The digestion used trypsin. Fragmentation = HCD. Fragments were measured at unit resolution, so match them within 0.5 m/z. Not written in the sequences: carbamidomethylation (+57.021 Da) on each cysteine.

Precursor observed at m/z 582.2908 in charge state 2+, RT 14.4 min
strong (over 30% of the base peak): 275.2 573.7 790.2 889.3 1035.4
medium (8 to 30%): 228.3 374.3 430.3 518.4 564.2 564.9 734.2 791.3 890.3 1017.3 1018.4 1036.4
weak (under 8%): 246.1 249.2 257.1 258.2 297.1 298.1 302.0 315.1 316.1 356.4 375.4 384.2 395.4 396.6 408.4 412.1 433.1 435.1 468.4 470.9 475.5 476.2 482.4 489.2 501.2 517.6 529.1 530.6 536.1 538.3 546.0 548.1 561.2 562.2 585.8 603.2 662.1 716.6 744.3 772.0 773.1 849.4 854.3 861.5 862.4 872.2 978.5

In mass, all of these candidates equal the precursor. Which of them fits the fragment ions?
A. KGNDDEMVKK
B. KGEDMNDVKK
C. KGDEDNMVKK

B. For the b and y ions, the match counts are 12 for A, 17 for B and 11 for C.

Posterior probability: 99%
Annotation:
- y2-H2O, 257.1
- y2, 275.2
- b3-H2O, 297.1
- b3-NH3, 298.1
- b3, 315.1
- y3, 374.3
- y3 isotope, 375.4
- b4-H2O, 412.1
- b4, 430.3
- y4, 489.2
- y9^2, 518.4
- b5, 561.2
- p-H2O^2, 573.7
- y5, 603.2
- y6, 734.2
- b7, 790.2
- b7 isotope, 791.3
- y7, 849.4
- b8, 889.3
- b8 isotope, 890.3
- y8, 978.5
- b9, 1017.3
- b9 isotope, 1018.4
- y9, 1035.4
- y9 isotope, 1036.4